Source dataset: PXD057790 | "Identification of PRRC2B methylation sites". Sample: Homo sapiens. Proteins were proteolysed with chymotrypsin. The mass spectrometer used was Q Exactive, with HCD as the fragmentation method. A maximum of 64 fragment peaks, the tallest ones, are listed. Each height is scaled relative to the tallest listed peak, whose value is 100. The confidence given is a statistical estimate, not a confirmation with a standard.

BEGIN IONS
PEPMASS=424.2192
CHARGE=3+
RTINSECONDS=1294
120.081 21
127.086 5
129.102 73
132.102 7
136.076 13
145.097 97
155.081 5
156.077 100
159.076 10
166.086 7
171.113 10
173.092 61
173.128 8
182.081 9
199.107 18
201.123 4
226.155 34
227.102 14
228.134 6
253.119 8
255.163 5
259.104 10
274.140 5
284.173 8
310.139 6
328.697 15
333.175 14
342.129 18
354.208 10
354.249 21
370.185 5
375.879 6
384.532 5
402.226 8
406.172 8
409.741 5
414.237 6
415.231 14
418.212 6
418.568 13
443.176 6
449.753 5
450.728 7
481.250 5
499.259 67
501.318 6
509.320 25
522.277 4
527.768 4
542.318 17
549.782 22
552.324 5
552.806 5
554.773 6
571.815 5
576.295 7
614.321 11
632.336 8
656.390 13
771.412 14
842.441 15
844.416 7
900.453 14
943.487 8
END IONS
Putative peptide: TATPEDFPKKH
ID confidence: very strong, 99%
Modified residues: none | Formula: C57H87N15O18 | Intensity explained: 64% | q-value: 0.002 | From protein: Transducin beta-like protein 2 (TBL2, Q9Y4P3) | Neutral mass: 1269.636 Da | Order not shown by the fragments: T1-A2, P8-K9
Marked peaks: imm(F) at 120.081, a2 at 145.097, b2-H2O at 155.081, y1 at 156.077, internal TP-CO at 171.113, b2 at 173.092, internal TP at 199.107, internal PK at 226.155, internal PE at 227.102, y4++ at 255.163, b3 at 274.140, y2 at 284.173, y5++ at 328.697, y8+++ at 333.175, internal PED at 342.129, internal PKK at 354.249, parent-H2O+++ at 418.212, internal TPED at 443.176, y7++ at 450.728, y8++ at 499.259, internal FPKK at 501.318, y4 at 509.320, y9++ at 549.782, y10-H2O++ at 576.295, y5 at 656.390, y6 at 771.412, y7 at 900.453